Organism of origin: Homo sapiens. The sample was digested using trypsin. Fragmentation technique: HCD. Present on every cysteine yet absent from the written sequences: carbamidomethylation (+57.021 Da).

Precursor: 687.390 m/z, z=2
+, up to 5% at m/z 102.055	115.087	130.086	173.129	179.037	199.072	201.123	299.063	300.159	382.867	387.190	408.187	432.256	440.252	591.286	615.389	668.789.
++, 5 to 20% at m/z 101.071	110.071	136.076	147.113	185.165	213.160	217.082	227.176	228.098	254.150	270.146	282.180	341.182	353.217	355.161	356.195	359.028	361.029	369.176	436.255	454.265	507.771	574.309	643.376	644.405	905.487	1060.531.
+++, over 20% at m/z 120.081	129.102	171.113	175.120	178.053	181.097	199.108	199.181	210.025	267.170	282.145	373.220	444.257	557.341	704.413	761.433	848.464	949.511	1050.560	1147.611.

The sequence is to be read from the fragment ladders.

With a charge of 2+, the precursor at m/z 687.390 amounts to 1372.765 Da as a neutral molecule.

y ions: C-terminus first, starting mass water plus a proton (19.018):
y1 175.120: +156.102 = R
y3 373.220: +198.100 = possibly P + T
y4 444.257: +71.037 = A
y5 557.341: +113.084 = L/I
y6 704.413: +147.072 = F
y7 761.433: +57.020 = G
y8 848.464: +87.031 = S
y9 949.511: +101.047 = T
y10 1050.560: +101.049 = T
y11 1147.611: +97.051 = P
MH+ - last y ion: 226.16 = a mass that would fit L/I + L/I

These singly charged ions give only part of the sequence: <gap 226.16>PTTSGFLA<gap 198.100>R. Read L as L or I.

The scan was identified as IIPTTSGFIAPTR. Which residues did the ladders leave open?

226.16 = II (calculated 226.168)
198.100 = PT (calculated 198.100)
The peptide's calculated mass is 1372.771 Da.

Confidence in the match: almost certain
Fragment assignments: {"120.081": "F immonium", "171.113": "internal PT-CO", "175.120": "y1", "181.097": "internal PT-H2O", "199.108": "internal PT", "199.181": "a2", "227.176": "b2", "270.146": "internal APT", "282.180": "internal IAP", "356.195": "y3-NH3", "373.220": "y3", "387.190": "internal PTTS", "444.257": "y4", "557.341": "y5", "574.309": "y11++", "704.413": "y6", "761.433": "y7", "848.464": "y8", "949.511": "y9", "1050.560": "y10", "1147.611": "y11"}